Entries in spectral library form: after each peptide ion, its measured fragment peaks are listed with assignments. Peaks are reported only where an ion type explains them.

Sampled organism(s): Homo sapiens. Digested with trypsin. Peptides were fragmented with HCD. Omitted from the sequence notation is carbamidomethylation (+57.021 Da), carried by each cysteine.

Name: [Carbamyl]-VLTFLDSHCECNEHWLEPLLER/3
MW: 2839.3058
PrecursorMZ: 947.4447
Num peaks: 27
197.130 42 internal LT-H2O
211.144 50 internal PL
215.140 133 internal LT
221.129 157 internal TF-CO
243.134 60 internal LE
244.094 48 internal NE
249.124 69 internal TF
256.166 348 b2
304.164 59 y2
339.203 473 b3-H2O
357.214 164 b3
417.247 56 y3
486.273 172 b4-H2O
596.830 66 y9++
610.359 55 y5-NH3
627.385 999 y5
756.432 372 y6
869.514 559 y7
942.920 77 y14++
1011.445 50 y15++
1054.972 162 y16++
1055.586 371 y8
1112.481 148 y17++
1169.006 72 y18++
1192.654 216 y9
1595.747 67 y12
1884.840 61 y14
Confidence in the match: very strong, 99%

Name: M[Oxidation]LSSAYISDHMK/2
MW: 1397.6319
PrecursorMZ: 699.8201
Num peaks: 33
129.102 60 y1-H2O
130.086 33 y1-NH3
136.075 85 immonium Y
147.112 61 y1
197.128 190 b2-CH4SO
233.131 999 a2
253.092 29 internal DH
261.126 567 b2
269.106 87 internal HM
278.153 77 y2
284.160 82 b3-CH4SO
330.147 44 b3-H2O
340.124 80 internal SDH
348.158 147 b3
409.170 33 internal SSAY
415.211 328 y3
453.208 29 internal ISDH
471.162 43 internal SDHM
488.216 32 b5-H2O
530.238 92 y4
599.258 46 y5-H2O
605.292 32 b6-CH4SO
617.270 362 y5
712.347 39 y6-H2O
730.353 251 y6
875.409 38 y7-H2O
893.416 299 y7
964.451 192 y8
1033.475 42 y9-H2O
1051.485 334 y9
1120.506 79 y10-H2O
1138.517 645 y10
1251.603 65 y11
Confidence in the match: very strong, 99%

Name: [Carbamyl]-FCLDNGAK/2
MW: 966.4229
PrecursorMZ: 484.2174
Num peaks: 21
147.112 136 y1
163.086 443 a1
191.081 156 b1
201.123 73 y2-NH3
218.149 60 y2
246.126 98 internal CL-CO
274.121 38 internal CL
275.170 115 y3
287.099 75 internal DNG
351.111 93 b2
358.133 41 internal DNGA
372.187 73 y4-NH3
389.216 314 y4
400.182 31 internal LDNG
487.214 87 y5-NH3
504.240 504 y5
600.303 60 y6-NH3
617.324 999 y6
759.341 36 y7-H2O
760.328 120 y7-NH3
777.353 823 y7
Confidence in the match: very strong, 99%

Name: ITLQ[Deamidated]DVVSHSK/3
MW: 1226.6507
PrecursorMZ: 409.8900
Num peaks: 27
129.102 239 y1-H2O
130.086 166 y1-NH3
147.112 216 y1
177.102 64 y3-H2O++
187.109 112 internal VS
187.144 999 a2
197.129 143 b2-H2O
215.139 543 b2
225.098 299 internal SH
234.145 134 y2
243.134 146 internal LQ[Deamidated]
312.130 78 internal SHS
344.145 56 internal Q[Deamidated]DV
353.193 71 y3-H2O
358.161 172 internal LQ[Deamidated]D
371.201 162 y3
440.223 78 y4-H2O
441.718 53 y8-H2O++
458.235 465 y4
557.303 397 y5
614.331 64 precursor++
656.372 173 y6
671.355 190 b6
753.387 68 y7-H2O
771.399 447 y7
882.428 131 y8-H2O
900.441 520 y8
Confidence in the match: very strong, 99%